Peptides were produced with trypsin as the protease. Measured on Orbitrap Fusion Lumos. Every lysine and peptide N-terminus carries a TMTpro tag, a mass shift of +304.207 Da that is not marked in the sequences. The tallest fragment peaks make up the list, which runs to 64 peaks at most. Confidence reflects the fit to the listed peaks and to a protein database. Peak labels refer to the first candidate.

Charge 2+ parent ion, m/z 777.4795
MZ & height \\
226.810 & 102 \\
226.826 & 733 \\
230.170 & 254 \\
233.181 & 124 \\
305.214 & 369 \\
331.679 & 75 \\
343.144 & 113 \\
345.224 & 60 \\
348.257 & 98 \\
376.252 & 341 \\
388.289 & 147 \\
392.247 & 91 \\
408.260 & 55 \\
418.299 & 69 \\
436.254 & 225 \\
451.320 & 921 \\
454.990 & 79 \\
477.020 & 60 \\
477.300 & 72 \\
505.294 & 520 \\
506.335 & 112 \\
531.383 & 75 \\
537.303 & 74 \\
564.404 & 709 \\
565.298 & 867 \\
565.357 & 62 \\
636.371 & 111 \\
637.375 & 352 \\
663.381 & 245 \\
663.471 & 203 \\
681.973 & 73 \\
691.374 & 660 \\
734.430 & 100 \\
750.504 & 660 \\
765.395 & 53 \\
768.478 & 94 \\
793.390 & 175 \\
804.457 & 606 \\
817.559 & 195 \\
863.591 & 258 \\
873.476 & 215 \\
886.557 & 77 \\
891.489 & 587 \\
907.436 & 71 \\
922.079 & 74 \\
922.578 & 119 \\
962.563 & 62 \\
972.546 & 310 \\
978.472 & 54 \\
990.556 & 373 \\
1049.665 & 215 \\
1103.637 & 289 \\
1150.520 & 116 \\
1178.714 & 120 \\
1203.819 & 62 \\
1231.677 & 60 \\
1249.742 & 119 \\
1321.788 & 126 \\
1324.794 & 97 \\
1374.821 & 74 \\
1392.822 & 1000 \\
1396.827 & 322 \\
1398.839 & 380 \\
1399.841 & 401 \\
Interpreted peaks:
* 451.320 = y1
* 564.404 = y2
* 663.471 = y3
* 750.504 = y4
* 863.591 = y5
* 1049.665 = y6
* 1178.714 = y7
* 376.252 = b1
* 505.294 = b2
* 691.374 = b3
* 804.457 = b4
* 891.489 = b5
* 990.556 = b6
* 1103.637 = b7
* 873.476 = b5-H2O
* 972.546 = b6-H2O
* 348.257 = a1
* 477.300 = a2
* 663.381 = a3
* 962.563 = a6
* 768.478 = precursor-H2O^2
* 305.214 = intact tag
Rank 1: AEWLSVLK (confident, 99%)
PTMs: only the fixed ones; Formula: C61[13C]14H122N12[15N]4O18; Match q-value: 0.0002; Order not fixed by the main ion series: none
Apparently also in the isolation window: MEPMNAGDLAFFDKIPLKR, charge 4, m/z 777.19; its peaks: b2 565.298, b4 793.390, y4 817.559, b5 907.436, b6 978.472, b8 1150.520